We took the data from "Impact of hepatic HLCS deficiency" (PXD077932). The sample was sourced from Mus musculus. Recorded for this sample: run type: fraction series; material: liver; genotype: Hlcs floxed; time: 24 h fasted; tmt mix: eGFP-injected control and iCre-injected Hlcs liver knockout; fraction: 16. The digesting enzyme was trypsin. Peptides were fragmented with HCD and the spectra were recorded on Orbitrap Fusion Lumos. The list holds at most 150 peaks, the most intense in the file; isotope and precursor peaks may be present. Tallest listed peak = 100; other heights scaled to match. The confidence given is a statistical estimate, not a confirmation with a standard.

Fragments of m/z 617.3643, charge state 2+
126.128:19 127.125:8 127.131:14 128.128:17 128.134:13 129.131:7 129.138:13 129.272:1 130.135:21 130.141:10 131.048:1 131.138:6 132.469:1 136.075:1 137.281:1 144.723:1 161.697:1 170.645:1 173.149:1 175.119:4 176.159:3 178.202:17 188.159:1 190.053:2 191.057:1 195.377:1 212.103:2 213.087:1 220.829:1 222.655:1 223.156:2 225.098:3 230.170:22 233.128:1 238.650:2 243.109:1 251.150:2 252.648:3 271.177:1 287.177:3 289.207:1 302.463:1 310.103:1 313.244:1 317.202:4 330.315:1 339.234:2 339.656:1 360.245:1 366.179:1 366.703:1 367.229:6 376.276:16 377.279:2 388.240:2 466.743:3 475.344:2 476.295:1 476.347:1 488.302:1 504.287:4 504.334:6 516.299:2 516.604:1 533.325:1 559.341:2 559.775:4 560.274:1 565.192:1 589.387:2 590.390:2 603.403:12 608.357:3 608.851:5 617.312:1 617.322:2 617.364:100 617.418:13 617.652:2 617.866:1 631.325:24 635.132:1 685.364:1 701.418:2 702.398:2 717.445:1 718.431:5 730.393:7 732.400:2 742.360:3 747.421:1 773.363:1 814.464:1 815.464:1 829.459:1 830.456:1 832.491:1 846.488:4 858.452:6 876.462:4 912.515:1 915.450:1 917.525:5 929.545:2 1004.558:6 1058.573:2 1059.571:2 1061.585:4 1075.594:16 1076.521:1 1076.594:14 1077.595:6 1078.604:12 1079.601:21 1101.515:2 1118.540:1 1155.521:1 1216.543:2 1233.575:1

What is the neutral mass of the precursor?
1232.714 Da; that is (m/z − 1.00728) times 2.

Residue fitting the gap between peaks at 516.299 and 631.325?
Observed 115.026, residue mass 115.027, matched to aspartate (D).

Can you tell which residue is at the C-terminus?
That is lysine (K).

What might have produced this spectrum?
(tmt)-SAQDVQK(tmt) (prob. 0.99)

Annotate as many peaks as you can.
[(126.13, "reporter ion"), (127.13, "reporter ion"), (127.13, "reporter ion"), (128.13, "reporter ion"), (128.13, "reporter ion"), (129.13, "reporter ion"), (129.14, "reporter ion"), (130.14, "reporter ion"), (130.14, "reporter ion"), (131.14, "reporter ion"), (230.17, "intact tag"), (289.21, "a1"), (317.20, "b1"), (360.25, "a2"), (376.28, "y1"), (377.28, "y1+i"), (388.24, "b2"), (488.30, "a3"), (504.33, "y2"), (516.30, "b3"), (603.40, "y3"), (608.36, "precursor-H2O^2"), (608.85, "precursor-NH3^2"), (617.36, "precursor^2"), (617.87, "precursor^2+i"), (631.33, "b4"), (702.40, "a5"), (718.43, "y4"), (730.39, "b5"), (829.46, "y5-NH3"), (830.46, "a6"), (846.49, "y5"), (858.45, "b6"), (917.53, "y6")]

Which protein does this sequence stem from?
Histone-lysine N-methyltransferase SETDB1 (Setdb1, O88974), residues 160 to 166.

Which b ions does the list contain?
b1, b2, b3, b4, b5 and b6.